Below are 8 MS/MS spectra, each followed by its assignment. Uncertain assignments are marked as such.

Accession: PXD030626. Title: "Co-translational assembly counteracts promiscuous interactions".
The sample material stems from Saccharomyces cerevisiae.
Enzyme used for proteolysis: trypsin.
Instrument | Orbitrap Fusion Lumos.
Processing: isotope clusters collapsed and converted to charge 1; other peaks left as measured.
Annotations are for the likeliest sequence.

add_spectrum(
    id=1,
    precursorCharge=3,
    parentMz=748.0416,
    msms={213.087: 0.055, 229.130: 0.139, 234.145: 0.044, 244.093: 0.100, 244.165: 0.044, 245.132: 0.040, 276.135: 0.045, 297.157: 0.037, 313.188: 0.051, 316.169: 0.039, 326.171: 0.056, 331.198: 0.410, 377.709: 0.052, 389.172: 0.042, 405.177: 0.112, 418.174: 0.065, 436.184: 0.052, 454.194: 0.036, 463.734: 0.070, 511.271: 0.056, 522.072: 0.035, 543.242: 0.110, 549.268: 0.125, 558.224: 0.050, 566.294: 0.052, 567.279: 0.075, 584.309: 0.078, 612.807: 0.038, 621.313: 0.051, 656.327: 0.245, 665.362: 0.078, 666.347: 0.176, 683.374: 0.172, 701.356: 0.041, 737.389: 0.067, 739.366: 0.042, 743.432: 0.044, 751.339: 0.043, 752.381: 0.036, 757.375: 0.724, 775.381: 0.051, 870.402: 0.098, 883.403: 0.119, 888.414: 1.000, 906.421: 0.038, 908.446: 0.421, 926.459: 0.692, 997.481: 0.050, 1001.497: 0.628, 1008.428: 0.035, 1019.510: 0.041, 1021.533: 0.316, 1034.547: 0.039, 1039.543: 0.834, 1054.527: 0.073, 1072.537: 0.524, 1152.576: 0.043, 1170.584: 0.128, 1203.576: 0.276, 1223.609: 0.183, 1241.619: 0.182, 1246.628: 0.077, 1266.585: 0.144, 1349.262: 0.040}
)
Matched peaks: none made
Top candidate: no confident match
Measured neutral mass: 2241.103 Da

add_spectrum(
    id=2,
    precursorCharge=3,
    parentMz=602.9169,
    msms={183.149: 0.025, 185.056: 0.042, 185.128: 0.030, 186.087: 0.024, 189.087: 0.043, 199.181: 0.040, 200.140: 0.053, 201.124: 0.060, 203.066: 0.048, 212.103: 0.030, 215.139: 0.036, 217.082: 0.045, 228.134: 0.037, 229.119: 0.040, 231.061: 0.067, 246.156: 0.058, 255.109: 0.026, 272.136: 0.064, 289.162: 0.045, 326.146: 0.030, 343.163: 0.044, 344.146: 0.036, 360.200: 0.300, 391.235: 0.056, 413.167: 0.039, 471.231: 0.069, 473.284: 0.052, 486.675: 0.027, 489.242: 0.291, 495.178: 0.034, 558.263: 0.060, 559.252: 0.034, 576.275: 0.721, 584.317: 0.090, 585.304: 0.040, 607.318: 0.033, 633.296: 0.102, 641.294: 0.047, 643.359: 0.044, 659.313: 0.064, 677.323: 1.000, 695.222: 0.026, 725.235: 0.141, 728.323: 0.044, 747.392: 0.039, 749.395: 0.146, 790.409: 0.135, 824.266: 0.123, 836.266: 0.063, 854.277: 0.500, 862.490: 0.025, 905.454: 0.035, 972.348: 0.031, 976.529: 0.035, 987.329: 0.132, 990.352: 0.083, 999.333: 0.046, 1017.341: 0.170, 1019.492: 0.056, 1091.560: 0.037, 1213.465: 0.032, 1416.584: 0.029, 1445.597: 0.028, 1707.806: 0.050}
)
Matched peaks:
289.16,y2
360.20,y3
489.24,y4
576.28,y5
677.32,y6
790.41,y7
231.06,b2
344.15,b3
854.28,b7
1017.34,b8
272.14,y2-NH3
471.23,y4-H2O
558.26,y5-H2O
559.25,y5-NH3
659.31,y6-H2O
1445.60,y12-H2O
413.17,b4-H2O
836.27,b7-H2O
999.33,b8-H2O
1213.47,b10-H2O
203.07,a2
186.09,internal AN
189.09,internal TS
201.12,internal IS
215.14,internal LT
217.08,internal SE
229.12,internal DI
Top candidate: DDISIQEYLTSEANR, carrying an iron(III) ion in place of three protons (+52.911 Da) at an undetermined site
ID confidence: 0.90
Measured neutral mass: 1805.729 Da

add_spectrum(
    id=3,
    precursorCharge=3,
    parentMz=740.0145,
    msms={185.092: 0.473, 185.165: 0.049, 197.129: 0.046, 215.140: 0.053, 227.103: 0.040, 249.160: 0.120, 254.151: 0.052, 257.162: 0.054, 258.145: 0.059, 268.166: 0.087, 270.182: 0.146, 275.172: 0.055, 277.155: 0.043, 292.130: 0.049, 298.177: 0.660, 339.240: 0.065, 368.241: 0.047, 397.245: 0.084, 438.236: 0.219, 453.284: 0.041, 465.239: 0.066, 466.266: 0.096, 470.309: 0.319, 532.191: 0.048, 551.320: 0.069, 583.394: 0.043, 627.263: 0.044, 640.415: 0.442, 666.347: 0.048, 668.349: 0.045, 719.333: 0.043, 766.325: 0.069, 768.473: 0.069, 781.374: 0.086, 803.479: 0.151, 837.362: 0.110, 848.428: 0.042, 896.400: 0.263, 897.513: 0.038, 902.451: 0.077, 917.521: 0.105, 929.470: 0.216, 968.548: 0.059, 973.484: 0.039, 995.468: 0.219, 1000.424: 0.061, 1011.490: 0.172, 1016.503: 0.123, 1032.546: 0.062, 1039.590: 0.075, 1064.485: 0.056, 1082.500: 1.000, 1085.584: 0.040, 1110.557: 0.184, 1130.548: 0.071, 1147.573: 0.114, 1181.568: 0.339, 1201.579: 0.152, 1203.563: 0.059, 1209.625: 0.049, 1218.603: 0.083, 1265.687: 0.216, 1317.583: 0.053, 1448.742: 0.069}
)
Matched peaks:
470.31,y4
583.39,y5
640.42,y6
803.48,y7
917.52,y8
1032.55,y9
1147.57,y10
1218.60,y11
766.33,b6
837.36,b7
1000.42,b8
257.16,y2-NH3
453.28,y4-NH3
1130.55,y10-NH3
1201.58,y11-NH3
668.35,b6-H3PO4
902.45,b8-H3PO4
973.48,b9-H3PO4
1317.58,b12-H3PO4
268.17,internal GLP
Top candidate: S[Phospho]NSRIQAYADDNYGLPVVR
ID confidence: 0.65
Alternative assignments: SNS[Phospho]RIQAYADDNYGLPVVR 0.30
Same sequence; the site is what is uncertain.
Measured neutral mass: 2217.022 Da

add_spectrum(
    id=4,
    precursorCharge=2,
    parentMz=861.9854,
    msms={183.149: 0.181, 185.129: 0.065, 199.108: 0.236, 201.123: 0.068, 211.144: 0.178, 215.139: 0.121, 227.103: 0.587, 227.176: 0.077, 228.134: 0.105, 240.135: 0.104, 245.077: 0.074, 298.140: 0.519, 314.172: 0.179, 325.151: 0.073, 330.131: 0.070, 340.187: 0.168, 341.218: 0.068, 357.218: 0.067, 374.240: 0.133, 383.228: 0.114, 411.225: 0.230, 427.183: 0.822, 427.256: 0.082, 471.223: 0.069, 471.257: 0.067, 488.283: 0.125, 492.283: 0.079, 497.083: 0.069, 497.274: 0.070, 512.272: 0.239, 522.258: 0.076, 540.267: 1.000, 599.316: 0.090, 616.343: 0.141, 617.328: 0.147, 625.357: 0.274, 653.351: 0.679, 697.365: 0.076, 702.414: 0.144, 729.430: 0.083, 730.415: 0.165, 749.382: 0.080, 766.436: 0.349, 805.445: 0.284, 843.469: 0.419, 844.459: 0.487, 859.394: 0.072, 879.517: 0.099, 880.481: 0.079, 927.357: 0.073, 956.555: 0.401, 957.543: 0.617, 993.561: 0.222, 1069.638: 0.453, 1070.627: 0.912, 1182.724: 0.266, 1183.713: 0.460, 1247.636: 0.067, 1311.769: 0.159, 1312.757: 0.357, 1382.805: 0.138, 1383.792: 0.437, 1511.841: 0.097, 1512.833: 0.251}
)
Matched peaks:
374.24,y3
488.28,y4
617.33,y5
730.42,y6
844.46,y7
957.54,y8
1070.63,y9
1183.71,y10
1312.76,y11
1383.79,y12
1512.83,y13
805.45,y14++
211.14,b2
340.19,b3
411.23,b4
540.27,b5
653.35,b6
766.44,b7
879.52,b8
993.56,b9
357.22,y3-NH3
471.26,y4-NH3
522.26,b5-H2O
183.15,a2
383.23,a4
512.27,a5
625.36,a6
199.11,internal PE-CO
227.10,internal PE
227.18,internal IL
228.13,internal LN
298.14,internal PEA
314.17,internal AEI
330.13,internal EAE
341.22,internal LLN
427.18,internal PEAE
427.26,internal AEIL
471.22,internal NIQ[Deamidated]N
Top candidate: IPEAEILLNIQ[Deamidated]NNIK
ID confidence: 0.70
Alternative assignments: IPEAEILLN[Deamidated]IQNNIK 0.25
Same sequence; the site is what is uncertain.
Measured neutral mass: 1721.956 Da

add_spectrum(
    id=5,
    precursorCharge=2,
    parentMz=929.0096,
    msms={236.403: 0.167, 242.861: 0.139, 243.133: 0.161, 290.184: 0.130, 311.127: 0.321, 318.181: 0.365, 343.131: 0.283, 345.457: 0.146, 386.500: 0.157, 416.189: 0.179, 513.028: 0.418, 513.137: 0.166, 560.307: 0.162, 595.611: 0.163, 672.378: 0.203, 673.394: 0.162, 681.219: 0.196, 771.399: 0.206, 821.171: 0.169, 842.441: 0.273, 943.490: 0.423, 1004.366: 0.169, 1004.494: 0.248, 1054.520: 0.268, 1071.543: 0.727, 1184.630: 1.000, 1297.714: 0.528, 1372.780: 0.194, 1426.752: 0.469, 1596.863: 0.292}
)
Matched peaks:
416.19,y4
771.40,y7
842.44,y8
943.49,y9
1071.54,y10
1184.63,y11
1297.71,y12
1426.75,y13
1596.86,y15
318.18,b3
560.31,b5
673.39,b6
1054.52,y10-NH3
290.18,a3
243.13,internal LE
Top candidate: IFGLELIQTALEIS[Dehydrated]GDR
ID confidence: 0.45
Alternative assignments: IFGLELIQTALEISGD[Dehydrated]R 0.35
Same sequence; the site is what is uncertain.
Measured neutral mass: 1856.005 Da

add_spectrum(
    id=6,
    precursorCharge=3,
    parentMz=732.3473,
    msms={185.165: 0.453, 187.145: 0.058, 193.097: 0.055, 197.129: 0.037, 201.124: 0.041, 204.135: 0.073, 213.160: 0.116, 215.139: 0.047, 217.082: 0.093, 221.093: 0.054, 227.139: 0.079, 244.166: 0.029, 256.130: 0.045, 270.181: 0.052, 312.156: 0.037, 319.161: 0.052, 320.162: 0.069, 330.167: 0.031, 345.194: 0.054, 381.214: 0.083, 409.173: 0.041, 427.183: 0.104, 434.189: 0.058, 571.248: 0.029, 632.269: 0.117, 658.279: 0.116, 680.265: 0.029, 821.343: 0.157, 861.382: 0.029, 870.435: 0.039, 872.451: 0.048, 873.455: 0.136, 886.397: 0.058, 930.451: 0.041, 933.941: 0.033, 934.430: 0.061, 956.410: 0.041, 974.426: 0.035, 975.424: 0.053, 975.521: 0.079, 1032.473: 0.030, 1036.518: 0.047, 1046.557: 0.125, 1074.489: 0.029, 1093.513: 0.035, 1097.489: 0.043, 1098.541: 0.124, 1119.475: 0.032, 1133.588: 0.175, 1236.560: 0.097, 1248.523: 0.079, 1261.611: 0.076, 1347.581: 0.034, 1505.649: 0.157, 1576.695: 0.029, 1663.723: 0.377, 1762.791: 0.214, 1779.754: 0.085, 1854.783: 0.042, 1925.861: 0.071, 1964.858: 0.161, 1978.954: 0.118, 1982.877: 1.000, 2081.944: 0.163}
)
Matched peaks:
204.14,y2
319.16,y3
434.19,y4
571.25,y5
658.28,y6
821.34,y7
934.43,y8
1097.49,y9
1248.52,y10
1347.58,y11
1505.65,y13
1576.70,y14
1663.72,y15
1762.79,y16
1925.86,y17
1982.88,y18
2081.94,y19
213.16,b2
270.18,b3
1098.54,b11
1261.61,b12
1964.86,y18-H2O
1032.47,y19-H2O++
185.17,a2
193.10,internal GY-CO
201.12,internal TV
221.09,internal GY
320.16,internal VGY
409.17,internal GTVE[Cation:Na]
Top candidate: LVGYVSAGTVEYLYSHDDGK and a sodium ion in place of a proton (+21.982 Da), position not fixed by the fragments
ID confidence: 0.90
Measured neutral mass: 2194.020 Da

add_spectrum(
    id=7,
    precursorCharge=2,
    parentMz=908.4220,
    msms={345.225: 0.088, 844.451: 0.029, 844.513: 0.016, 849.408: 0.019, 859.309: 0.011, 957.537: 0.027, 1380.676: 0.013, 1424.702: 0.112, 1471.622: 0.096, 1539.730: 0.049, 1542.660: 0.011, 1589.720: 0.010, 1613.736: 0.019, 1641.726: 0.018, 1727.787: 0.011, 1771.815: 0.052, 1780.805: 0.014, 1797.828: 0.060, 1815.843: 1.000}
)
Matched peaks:
345.23,y3
844.45,y8
957.54,y9
1424.70,y13
1539.73,y14
859.31,b7
1471.62,b13
1542.66,b14
1641.73,b15
1613.74,a15
1815.84,precursor
Top candidate: FEDTNTEIPVSTDAVR + a sodium ion in place of a proton (+21.982 Da) (site open)
ID confidence: 0.40
Measured neutral mass: 1814.829 Da

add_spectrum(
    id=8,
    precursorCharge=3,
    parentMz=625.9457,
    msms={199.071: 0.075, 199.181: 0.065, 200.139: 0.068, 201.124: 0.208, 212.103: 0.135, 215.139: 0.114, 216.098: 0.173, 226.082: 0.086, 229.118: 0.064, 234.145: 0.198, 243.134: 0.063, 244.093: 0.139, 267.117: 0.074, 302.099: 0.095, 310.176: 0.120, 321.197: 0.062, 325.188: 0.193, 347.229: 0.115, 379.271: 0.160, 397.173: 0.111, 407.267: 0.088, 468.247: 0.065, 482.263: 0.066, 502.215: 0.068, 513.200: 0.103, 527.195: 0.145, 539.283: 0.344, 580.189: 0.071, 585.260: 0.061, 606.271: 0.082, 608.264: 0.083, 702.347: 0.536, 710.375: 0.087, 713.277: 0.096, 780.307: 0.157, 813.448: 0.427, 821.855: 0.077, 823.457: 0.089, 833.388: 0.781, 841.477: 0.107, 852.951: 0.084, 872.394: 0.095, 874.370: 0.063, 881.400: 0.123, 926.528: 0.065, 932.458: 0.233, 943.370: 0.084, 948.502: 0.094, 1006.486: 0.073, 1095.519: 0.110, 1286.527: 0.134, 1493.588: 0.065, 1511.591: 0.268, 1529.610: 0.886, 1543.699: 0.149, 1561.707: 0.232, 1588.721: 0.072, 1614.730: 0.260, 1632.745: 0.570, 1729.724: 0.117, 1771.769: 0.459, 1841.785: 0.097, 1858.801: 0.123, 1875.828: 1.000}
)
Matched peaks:
310.18,y2
482.26,y4
539.28,y5
702.35,y6
833.39,y7
932.46,y8
1095.52,y9
201.12,b2
502.22,b5
780.31,b7
943.37,b8
302.10,internal ADD
Top candidate: SLADDYDYVMYGTAYK isolated at M+1
ID confidence: 0.90
Modifications: none
Explained intensity: 25%
Bond coverage: 9 of 15
Measured neutral mass: 1874.815 Da (M+1 peak)